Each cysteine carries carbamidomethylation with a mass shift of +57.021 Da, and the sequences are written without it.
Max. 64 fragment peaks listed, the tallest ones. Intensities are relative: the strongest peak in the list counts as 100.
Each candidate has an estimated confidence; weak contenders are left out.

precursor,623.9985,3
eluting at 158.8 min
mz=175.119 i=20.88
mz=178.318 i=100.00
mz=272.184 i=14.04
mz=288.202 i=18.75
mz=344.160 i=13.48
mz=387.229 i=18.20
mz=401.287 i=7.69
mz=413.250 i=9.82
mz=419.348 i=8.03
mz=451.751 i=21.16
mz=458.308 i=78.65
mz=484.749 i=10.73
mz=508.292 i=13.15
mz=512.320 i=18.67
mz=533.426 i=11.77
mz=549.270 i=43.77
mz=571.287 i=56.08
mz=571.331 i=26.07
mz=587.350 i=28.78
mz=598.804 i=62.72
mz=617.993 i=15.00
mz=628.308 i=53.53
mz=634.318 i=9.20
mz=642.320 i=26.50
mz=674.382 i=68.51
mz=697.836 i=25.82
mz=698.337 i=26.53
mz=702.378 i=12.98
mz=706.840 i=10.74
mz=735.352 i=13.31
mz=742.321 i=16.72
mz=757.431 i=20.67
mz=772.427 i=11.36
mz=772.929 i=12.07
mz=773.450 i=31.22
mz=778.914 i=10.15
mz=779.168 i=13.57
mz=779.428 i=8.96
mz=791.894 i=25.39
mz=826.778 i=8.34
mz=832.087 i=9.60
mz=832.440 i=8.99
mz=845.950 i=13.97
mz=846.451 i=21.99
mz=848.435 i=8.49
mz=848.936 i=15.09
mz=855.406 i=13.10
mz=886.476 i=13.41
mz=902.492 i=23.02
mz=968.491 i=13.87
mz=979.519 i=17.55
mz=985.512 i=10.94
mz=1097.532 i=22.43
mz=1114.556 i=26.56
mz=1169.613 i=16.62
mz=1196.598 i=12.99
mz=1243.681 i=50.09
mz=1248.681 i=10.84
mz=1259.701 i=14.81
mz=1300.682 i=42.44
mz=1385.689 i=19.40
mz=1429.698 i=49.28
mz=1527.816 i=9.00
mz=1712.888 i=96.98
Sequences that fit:
1) YYLNGMLLEVSEGIIR	confident, 99%
Modifications: none | Calculated mass: 1868.9706 Da | Precursor mass error: +1.6 ppm | Intensity explained: 60% | Backbone bonds with an ion: 14 of 15 | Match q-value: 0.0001 | Precursor neutral mass: 1868.974 Da | Order not shown by the fragments: L3-N4
Annotation: 175.12 (y1); 272.18 (z2); 288.20 (y2); 344.16 (c2); 387.23 (y7²⁺); 401.29 (y3); 451.75 (y8²⁺); 458.31 (y4); 508.29 (y9²⁺); 571.29 (c4); 571.33 (z5); 587.35 (y5); 617.99 (p-H2O³⁺); 628.31 (c5); 674.38 (y6); 742.32 (b6); 757.43 (z7); 772.43 (y14²⁺); 772.93 (y14²⁺+i); 773.45 (y7); 845.95 (z15²⁺); 846.45 (z15²⁺+i); 855.41 (b7); 886.48 (z8); 902.49 (y8); 968.49 (b8); 985.51 (c8); 1097.53 (b9); 1114.56 (c9); 1196.60 (b10); 1243.68 (z11); 1259.70 (y11); 1429.70 (c12); 1712.89 (c15)

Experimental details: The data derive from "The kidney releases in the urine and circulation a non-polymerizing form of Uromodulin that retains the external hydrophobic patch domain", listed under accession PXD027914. The sample: organism: Homo sapiens; method: Orbitrap Fusion Lumos, trypsin digest, EThcD. The digestion used trypsin. For these spectra the fragmentation method was EThcD.